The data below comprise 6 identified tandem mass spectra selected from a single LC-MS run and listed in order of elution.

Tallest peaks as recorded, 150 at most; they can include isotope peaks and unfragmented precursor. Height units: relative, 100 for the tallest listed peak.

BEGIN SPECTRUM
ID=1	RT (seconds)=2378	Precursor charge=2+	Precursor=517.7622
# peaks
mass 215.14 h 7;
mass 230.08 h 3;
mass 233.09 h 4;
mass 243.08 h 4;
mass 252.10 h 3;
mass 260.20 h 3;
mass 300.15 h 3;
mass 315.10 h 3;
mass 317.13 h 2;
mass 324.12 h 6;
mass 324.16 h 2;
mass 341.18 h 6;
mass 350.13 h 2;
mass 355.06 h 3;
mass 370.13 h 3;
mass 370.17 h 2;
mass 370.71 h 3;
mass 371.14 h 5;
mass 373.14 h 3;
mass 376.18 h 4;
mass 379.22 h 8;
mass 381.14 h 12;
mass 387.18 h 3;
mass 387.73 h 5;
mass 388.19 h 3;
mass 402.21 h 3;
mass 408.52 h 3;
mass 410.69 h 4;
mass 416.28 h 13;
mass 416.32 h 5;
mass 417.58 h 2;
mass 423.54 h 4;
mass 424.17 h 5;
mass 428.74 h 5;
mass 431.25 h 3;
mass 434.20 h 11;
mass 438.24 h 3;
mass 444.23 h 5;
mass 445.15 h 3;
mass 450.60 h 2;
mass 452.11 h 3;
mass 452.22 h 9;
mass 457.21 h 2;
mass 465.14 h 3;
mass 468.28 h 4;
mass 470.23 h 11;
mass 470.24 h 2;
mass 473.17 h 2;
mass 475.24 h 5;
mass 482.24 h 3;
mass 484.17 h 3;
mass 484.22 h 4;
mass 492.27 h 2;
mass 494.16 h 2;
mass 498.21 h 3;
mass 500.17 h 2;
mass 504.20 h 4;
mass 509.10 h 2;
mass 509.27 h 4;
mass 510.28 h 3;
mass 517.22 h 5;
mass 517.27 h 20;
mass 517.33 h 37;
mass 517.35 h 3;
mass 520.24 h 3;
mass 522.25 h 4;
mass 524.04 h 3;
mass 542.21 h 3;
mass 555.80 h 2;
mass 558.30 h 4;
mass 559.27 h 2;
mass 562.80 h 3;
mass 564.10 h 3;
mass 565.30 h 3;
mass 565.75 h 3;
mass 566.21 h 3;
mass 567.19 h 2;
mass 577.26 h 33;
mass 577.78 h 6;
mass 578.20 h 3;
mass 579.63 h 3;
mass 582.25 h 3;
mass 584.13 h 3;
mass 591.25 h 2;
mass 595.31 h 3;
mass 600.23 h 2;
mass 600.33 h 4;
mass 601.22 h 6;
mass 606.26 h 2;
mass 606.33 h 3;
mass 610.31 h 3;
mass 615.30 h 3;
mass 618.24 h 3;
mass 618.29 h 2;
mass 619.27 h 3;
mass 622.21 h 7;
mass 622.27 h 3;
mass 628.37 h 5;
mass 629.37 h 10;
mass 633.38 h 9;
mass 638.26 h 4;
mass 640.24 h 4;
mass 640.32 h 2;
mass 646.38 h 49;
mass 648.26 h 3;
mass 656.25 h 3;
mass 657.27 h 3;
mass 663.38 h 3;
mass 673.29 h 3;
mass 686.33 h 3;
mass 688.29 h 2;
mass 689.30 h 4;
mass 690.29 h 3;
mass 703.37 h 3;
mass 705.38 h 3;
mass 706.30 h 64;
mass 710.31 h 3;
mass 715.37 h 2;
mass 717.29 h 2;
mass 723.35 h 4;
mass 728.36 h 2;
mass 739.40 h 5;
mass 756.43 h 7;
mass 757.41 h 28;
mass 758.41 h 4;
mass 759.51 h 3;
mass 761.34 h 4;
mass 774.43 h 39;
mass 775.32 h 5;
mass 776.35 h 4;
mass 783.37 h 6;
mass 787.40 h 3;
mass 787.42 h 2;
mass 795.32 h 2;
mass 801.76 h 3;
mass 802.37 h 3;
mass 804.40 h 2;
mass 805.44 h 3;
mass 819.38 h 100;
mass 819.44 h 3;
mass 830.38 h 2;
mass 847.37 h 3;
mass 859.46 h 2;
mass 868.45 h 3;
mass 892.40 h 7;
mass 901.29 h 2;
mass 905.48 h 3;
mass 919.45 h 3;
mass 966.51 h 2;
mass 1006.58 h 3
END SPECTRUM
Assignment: EMQETGVIK
Assignment confidence: 95%
Monoisotopic mass: 1033.5114 Da
Mass error: -1.5 ppm
Neutral mass: 1033.510 Da
Peaks accounted for:
260.20,y2 +IK
646.38,y6
774.43,y7 +Q
905.48,y8 +M
775.32,b7
628.37,y6-H2O
756.43,y7-H2O
757.41,y7-NH3
379.22,y7-NH3 2+
444.23,y8-H2O 2+
243.08,b2-H2O
371.14,b3-H2O
500.17,b4-H2O
601.22,b5-H2O
233.09,a2
758.41,y7-NH3 M+1

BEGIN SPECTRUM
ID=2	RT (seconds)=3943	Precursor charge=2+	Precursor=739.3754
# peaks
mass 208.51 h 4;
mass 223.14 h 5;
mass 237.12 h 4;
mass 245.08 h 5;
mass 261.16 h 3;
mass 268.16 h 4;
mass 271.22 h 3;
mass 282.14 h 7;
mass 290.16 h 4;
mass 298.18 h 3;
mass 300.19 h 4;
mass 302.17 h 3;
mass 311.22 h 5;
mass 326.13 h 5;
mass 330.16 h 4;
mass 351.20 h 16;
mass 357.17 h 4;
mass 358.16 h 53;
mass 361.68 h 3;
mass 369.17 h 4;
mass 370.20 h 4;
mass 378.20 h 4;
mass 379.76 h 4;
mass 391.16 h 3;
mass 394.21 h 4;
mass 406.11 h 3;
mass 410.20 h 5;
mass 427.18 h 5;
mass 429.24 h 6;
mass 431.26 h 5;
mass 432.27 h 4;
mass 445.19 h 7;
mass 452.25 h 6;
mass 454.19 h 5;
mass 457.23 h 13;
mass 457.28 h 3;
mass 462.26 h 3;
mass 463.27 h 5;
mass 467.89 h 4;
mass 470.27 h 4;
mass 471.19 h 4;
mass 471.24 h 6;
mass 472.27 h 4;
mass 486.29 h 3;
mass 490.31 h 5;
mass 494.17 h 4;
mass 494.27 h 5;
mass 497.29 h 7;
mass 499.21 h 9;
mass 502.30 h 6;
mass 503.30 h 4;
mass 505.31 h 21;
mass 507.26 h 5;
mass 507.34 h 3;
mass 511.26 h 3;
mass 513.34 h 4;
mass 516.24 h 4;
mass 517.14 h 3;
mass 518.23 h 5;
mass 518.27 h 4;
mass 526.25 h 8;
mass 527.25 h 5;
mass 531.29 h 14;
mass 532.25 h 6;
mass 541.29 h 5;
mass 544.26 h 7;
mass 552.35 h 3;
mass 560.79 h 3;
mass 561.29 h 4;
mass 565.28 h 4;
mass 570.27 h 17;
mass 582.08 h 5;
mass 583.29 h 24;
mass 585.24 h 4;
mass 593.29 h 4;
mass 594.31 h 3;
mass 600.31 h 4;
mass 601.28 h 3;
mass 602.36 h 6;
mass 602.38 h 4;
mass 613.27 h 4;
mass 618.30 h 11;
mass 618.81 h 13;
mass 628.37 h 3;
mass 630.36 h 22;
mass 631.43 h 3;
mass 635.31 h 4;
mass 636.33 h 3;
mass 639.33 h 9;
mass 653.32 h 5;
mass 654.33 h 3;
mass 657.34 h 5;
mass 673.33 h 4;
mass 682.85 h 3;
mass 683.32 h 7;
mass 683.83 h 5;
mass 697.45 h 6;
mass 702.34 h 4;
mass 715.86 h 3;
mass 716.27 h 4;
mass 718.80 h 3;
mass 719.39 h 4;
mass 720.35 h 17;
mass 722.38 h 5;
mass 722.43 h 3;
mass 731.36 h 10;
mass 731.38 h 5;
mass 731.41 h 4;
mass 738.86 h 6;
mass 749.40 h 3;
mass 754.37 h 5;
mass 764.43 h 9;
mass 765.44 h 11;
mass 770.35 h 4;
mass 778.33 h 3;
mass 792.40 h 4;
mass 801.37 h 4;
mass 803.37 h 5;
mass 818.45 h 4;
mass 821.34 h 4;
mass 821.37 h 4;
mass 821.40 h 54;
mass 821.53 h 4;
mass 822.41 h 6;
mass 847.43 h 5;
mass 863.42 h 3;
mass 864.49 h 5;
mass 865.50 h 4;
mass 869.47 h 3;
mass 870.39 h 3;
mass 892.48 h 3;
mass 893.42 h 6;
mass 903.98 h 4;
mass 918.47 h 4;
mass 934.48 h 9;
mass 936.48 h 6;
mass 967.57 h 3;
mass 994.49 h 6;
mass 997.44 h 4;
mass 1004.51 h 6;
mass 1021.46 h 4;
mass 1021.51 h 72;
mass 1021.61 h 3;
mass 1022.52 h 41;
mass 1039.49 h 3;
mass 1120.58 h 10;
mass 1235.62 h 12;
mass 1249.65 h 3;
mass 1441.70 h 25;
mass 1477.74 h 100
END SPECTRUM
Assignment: LEDVSITHMTFGK
Assignment confidence: 99%
Monoisotopic mass: 1476.7283 Da
Mass error: +5.4 ppm
Neutral mass: 1476.736 Da
Peaks accounted for:
351.20,y3 +FGK
452.25,y4 +T
583.29,y5 +M
720.35,y6 +H
821.40,y7 +T
934.48,y8 +I
1021.51,y9 +S
511.26,y9 2+
1120.58,y10 +V
560.79,y10 2+
1235.62,y11 +D
618.30,y11 2+
358.16,b3 +LED
457.23,b4 +V
544.26,b5 +S
657.34,b6 +I
565.28,y5-H2O
702.34,y6-H2O
803.37,y7-H2O
526.25,b5-H2O
639.33,b6-H2O
330.16,a3
1477.74,precursor
300.19,int VSI
302.17,int SIT
527.25,b5-H2O M+1
1022.52,y9 M+1

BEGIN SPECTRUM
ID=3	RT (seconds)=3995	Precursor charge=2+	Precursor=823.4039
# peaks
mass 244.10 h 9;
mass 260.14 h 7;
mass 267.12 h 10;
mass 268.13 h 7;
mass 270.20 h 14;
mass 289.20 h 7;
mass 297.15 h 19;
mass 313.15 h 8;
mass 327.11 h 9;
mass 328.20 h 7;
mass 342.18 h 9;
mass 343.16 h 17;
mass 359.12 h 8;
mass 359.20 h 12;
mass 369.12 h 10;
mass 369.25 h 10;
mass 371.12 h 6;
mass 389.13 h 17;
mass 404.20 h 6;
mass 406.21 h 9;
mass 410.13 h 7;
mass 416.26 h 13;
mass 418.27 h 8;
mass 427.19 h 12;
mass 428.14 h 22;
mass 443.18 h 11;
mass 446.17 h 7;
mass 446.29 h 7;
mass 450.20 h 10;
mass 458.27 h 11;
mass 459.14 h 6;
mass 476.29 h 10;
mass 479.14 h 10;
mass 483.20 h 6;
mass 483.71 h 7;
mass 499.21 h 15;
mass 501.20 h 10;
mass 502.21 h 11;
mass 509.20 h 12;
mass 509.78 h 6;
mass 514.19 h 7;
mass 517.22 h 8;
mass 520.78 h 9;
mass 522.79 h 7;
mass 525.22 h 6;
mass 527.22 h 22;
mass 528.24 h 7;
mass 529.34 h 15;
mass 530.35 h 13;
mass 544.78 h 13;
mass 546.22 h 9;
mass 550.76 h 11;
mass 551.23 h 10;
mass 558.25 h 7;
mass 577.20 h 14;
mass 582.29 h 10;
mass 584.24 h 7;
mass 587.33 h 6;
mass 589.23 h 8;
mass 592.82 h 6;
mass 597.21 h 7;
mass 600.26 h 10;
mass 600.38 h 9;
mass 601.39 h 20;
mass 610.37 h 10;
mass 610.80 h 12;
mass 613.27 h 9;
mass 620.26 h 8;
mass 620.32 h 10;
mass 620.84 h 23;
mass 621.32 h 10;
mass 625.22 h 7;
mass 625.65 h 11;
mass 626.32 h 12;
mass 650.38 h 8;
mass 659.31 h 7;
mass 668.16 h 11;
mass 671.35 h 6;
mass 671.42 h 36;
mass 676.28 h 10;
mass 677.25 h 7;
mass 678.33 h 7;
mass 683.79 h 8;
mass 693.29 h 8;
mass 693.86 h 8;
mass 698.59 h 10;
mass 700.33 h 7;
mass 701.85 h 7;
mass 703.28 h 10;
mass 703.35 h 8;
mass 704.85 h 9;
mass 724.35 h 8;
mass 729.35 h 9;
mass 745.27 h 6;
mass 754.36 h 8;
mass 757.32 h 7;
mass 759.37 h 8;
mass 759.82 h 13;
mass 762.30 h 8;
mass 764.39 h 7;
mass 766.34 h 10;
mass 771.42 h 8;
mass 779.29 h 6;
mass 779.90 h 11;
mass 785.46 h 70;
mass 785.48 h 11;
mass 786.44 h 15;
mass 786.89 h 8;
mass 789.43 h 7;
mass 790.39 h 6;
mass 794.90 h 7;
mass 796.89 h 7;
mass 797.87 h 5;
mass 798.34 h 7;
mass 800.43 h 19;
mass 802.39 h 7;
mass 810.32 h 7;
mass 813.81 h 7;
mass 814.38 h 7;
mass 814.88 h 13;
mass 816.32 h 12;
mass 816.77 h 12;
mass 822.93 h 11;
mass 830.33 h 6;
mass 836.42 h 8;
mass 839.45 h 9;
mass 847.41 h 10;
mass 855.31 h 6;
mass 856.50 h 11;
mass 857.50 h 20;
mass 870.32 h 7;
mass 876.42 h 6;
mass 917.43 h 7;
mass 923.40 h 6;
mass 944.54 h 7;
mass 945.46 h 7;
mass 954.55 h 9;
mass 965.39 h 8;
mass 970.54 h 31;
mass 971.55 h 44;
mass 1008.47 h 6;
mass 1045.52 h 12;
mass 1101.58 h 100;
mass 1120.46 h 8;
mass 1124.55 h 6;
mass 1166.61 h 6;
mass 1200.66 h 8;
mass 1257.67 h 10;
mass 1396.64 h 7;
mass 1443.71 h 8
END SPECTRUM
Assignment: SDGEGVMNANAALQLR
Assignment confidence: 99%
Monoisotopic mass: 1644.7890 Da
Mass error: +2.6 ppm
Neutral mass: 1644.793 Da
Peaks accounted for:
416.26,y3 +QLR
529.34,y4 +L
600.38,y5 +A
671.42,y6 +A
785.46,y7 +N
856.50,y8 +A
970.54,y9 +N
1101.58,y10 +M
1200.66,y11 +V
1257.67,y12 +G
693.86,y13 2+ +E
1443.71,y14 +G
389.13,b4
620.84,y12-NH3 2+
371.12,b4-H2O
428.14,b5-H2O
527.22,b6-H2O
814.38,precursor-H2O 2+
814.88,precursor-NH3 2+

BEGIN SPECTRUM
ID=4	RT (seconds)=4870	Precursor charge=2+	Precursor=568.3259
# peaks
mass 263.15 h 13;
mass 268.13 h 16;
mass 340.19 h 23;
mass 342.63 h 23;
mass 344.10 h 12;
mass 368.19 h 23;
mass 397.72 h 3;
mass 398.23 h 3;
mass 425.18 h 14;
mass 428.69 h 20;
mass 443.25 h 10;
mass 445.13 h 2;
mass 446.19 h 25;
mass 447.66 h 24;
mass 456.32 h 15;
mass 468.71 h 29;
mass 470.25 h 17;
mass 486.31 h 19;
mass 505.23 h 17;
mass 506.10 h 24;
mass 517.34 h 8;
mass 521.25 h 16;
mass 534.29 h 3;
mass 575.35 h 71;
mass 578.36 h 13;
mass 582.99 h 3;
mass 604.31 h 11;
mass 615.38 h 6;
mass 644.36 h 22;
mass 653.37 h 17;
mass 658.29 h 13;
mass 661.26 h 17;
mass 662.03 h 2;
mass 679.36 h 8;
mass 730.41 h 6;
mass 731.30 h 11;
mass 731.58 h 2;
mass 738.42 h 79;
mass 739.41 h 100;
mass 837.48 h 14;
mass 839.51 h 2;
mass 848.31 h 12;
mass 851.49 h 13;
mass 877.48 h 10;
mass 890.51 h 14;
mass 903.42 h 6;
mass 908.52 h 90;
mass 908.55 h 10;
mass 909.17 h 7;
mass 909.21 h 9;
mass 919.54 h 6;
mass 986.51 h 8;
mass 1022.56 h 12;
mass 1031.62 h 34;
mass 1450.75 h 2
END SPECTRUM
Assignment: NIGIYSLLSR
Assignment confidence: 90%
Monoisotopic mass: 1134.6397 Da
Mass error: -2.2 ppm
Neutral mass: 1134.637 Da
Peaks accounted for:
575.35,y5
738.42,y6 +Y
851.49,y7 +I
908.52,y8 +G
398.23,b4
890.51,y8-H2O
268.13,b3-NH3

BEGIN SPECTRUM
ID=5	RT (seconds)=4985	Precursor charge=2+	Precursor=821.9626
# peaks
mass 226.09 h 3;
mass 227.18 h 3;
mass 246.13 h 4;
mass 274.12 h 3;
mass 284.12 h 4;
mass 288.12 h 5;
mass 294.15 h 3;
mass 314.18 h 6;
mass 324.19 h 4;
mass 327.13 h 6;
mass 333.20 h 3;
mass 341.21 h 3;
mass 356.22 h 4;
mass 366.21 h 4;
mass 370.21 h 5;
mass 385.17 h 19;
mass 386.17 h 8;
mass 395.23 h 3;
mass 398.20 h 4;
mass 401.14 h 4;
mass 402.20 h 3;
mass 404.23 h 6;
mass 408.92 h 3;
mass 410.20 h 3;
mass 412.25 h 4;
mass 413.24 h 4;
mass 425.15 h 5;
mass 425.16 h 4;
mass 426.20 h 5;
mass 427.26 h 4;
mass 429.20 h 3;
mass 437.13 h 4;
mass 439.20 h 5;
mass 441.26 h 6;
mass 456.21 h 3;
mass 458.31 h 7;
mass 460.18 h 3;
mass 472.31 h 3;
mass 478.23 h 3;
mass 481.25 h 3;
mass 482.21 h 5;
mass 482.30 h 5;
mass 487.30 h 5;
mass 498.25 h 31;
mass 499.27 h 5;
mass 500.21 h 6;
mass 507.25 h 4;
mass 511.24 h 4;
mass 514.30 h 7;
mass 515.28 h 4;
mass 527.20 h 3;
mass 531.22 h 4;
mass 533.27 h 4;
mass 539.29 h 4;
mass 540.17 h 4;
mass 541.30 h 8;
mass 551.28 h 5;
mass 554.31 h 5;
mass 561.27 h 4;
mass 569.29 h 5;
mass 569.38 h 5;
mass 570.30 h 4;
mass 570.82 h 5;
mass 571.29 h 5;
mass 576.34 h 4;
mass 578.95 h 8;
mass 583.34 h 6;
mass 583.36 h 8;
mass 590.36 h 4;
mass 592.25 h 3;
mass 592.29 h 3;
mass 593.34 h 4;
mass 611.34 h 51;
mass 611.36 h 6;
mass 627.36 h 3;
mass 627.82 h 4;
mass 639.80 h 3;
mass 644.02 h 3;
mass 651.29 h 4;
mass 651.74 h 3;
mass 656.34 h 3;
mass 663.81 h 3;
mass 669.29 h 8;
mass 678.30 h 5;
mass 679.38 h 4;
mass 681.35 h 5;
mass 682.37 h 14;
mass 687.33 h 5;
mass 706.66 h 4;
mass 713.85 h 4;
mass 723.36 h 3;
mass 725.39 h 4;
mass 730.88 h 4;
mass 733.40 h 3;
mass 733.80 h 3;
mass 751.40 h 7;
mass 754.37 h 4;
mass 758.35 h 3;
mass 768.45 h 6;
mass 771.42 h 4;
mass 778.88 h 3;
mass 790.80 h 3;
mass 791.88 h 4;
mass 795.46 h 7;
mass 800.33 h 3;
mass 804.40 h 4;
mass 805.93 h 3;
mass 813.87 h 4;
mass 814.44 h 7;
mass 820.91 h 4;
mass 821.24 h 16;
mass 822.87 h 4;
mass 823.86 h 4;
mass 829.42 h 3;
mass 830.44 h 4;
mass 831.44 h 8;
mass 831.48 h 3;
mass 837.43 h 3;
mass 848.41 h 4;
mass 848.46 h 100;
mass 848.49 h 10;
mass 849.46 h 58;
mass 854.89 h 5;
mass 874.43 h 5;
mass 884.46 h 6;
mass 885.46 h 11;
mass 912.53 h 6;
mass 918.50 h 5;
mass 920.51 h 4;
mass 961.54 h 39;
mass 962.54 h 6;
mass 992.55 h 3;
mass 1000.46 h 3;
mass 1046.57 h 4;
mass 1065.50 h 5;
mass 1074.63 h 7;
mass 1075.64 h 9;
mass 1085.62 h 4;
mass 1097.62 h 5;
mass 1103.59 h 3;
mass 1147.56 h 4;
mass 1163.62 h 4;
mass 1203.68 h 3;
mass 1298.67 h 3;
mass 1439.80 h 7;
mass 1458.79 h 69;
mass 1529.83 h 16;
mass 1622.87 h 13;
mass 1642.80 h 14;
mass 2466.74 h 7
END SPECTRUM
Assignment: LAPTGEILPTGSFAIR
Assignment confidence: 90%
Monoisotopic mass: 1641.9090 Da
Mass error: +1.0 ppm
Neutral mass: 1641.911 Da
Peaks accounted for:
593.34,y5
751.40,y7 +TG
848.46,y8 +P
961.54,y9 +L
1074.63,y10 +I
1458.79,y14
1529.83,y15 +A
569.29,b6
682.37,b7 +I
795.46,b8 +L
733.40,y7-H2O
830.44,y8-H2O
551.28,b6-H2O
385.17,int PTGE
413.24,int GEIL
498.25,int PTGEI
561.27,int PTGSFA
611.34,int PTGEIL
386.17,int PTGE M+1
849.46,y8 M+1
962.54,y9 M+1
1075.64,y10 M+1

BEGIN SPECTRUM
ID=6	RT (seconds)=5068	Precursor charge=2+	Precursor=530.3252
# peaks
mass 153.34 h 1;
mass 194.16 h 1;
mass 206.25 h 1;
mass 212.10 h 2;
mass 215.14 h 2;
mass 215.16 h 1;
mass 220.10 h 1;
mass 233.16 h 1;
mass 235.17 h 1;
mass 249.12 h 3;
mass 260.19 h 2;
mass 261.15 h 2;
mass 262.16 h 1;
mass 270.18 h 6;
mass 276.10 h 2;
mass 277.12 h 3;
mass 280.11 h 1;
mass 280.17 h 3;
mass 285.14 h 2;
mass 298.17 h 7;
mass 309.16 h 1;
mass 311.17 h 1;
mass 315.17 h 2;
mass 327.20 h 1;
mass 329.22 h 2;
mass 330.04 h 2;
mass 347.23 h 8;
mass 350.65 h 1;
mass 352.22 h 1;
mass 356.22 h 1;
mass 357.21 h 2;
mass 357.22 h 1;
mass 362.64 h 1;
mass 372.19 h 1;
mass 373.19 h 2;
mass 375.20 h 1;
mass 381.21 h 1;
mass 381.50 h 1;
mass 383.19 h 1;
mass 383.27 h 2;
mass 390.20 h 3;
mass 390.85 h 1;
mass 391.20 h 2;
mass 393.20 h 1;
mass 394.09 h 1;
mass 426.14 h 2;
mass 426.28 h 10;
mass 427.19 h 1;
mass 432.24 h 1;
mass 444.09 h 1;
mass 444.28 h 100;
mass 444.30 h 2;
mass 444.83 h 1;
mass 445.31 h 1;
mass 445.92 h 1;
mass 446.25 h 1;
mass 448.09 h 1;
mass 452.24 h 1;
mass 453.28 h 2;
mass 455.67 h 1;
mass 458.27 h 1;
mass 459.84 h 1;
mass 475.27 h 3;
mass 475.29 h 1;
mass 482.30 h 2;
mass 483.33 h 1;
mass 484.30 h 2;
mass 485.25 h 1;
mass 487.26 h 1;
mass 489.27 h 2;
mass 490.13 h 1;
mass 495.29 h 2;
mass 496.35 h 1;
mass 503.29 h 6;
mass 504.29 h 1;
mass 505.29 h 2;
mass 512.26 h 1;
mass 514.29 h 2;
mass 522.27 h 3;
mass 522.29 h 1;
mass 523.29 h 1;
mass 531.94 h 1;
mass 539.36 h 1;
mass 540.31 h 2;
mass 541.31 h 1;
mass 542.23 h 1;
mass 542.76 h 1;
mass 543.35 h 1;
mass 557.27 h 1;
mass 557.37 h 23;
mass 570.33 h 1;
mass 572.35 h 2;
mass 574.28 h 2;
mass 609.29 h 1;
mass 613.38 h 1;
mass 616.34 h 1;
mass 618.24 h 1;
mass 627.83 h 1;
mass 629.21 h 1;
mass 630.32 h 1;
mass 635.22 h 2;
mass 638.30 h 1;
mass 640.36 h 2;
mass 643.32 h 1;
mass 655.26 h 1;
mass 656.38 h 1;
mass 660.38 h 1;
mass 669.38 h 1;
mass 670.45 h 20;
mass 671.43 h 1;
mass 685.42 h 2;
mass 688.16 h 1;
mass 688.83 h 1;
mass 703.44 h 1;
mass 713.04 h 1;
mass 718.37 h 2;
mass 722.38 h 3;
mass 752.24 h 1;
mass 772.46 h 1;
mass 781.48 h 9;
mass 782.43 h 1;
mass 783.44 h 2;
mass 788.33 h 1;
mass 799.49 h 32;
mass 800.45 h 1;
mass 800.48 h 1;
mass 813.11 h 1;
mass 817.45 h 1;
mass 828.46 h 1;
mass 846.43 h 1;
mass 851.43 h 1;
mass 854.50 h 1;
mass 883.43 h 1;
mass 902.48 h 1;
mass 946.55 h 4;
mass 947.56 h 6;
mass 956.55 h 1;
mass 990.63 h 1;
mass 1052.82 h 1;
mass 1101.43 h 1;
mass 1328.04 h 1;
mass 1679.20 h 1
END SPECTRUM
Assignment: IFELIPSIK
Assignment confidence: 99%
Monoisotopic mass: 1058.6376 Da
Mass error: -1.6 ppm
Neutral mass: 1058.636 Da
Peaks accounted for:
260.19,y2 +IK
347.23,y3 +S
444.28,y4 +P
557.37,y5 +I
670.45,y6 +L
799.49,y7 +E
946.55,y8 +F
390.20,b3 +IFE
503.29,b4 +L
800.45,b7 +IPS
329.22,y3-H2O
426.28,y4-H2O
539.36,y5-H2O
270.18,y5-H2O 2+
781.48,y7-H2O
372.19,b3-H2O
782.43,b7-H2O
772.46,a7
249.12,int FE-CO
277.12,int FE
280.17,int IPS-H2O
298.17,int IPS
356.22,int ELI

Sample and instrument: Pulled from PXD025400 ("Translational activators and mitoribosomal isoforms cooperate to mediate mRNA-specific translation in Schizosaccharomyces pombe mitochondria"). The sample was obtained from Schizosaccharomyces pombe 927. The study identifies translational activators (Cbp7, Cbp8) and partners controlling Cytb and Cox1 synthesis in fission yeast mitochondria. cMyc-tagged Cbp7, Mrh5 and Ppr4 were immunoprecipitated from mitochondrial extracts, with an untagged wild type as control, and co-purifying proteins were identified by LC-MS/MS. Anti-cMyc immunoprecipitation from mitochondria (Mg2+), short SDS-PAGE migration, Coomassie staining, in-gel trypsin digestion; nanoElute C18 Aurora column 100 min gradient, timsTOF Pro PASEF DDA, m/z 100-1700. Conditions of this sample: material: mitochondria; extract: anti-cMyc immunoprecipitate. Proteolytic enzyme: trypsin. Data were collected on timsTOF Pro.